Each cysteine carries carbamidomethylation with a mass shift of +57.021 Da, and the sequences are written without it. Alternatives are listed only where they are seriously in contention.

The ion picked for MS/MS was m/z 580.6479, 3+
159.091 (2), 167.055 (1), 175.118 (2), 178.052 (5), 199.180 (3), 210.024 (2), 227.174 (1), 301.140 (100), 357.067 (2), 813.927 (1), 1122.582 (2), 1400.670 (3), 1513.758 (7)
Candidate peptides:
- LLIYDTSNLASGVPVR plus a sodium ion in place of a proton (+21.982 Da), site not determined [low]
- LLGVFEQNQDRKHR [very low]
Precursor neutral mass: 1738.922 Da
Peak labels for the leading candidate: {"175.12": "y1", "199.18": "a2", "227.17": "b2", "813.93": "y15(2+)", "1400.67": "y13", "1513.76": "y14"}

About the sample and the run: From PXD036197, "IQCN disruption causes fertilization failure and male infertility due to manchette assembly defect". Sample from Mus musculus. Recorded for this sample: strain: C57BL/6J; material: testis; time: 8 weeks of age; extract: calmodulin immunoprecipitation eluate. The sample was digested using trypsin. Which instrument? Q Exactive HF. Peaks come from MaxQuant's processed lists, in which most multiply charged fragments are given as 1+.